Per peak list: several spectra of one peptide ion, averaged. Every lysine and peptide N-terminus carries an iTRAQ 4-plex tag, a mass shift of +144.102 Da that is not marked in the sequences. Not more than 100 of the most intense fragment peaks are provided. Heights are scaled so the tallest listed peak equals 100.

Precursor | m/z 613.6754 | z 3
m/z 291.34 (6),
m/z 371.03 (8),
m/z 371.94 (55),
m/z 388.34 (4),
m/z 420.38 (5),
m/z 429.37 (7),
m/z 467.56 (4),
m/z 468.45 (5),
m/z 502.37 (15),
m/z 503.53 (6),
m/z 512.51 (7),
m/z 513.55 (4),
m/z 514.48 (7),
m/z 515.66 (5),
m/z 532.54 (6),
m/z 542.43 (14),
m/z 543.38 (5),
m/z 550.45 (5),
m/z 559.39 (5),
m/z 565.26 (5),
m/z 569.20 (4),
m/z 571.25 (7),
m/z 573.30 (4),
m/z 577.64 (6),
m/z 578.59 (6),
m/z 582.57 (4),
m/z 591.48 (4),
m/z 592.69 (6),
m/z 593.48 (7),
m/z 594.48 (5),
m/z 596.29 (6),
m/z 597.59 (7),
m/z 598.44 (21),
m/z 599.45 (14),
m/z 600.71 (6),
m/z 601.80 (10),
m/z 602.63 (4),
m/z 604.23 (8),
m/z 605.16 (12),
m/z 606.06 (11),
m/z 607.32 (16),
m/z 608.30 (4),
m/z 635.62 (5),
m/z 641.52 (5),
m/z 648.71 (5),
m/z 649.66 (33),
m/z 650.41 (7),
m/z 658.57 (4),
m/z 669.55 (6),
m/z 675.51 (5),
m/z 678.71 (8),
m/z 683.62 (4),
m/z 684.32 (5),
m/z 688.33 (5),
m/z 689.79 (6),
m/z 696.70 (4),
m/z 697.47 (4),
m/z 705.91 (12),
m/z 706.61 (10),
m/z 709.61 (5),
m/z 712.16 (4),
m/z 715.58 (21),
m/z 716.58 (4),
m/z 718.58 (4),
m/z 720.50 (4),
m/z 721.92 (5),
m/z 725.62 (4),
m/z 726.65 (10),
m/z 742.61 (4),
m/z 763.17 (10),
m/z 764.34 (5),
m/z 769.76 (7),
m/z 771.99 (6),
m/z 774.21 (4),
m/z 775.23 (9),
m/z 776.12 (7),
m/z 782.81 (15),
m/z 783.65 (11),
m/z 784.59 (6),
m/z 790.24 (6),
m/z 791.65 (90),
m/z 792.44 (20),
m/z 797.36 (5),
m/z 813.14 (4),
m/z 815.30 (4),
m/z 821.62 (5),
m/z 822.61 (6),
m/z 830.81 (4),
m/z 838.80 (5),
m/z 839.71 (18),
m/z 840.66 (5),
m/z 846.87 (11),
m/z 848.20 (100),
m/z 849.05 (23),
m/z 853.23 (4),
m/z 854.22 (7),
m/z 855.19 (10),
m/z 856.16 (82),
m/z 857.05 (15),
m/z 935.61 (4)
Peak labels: b3 at 429.37; y3 at 502.37; y3+i at 503.53; b4 at 542.43; b4+i at 543.38; y9(2+) at 649.66; y10(2+) at 705.91; y11(2+) at 763.17; b12(2+) at 775.23; y12(2+) at 791.65; y6 at 935.61
Peptide candidates: {"IGNLSFQNYRPNK": 0.99}
Modified residues: only the fixed ones; Elemental formula: C77[13C]6H131N23[15N]2O22; Theoretical neutral mass: 1838.0043 Da; Protein's organism: Arabidopsis thaliana

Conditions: Origin (species): Arabidopsis thaliana. Peptide fragmentation: CID. Fragment tolerance: 0.5 m/z.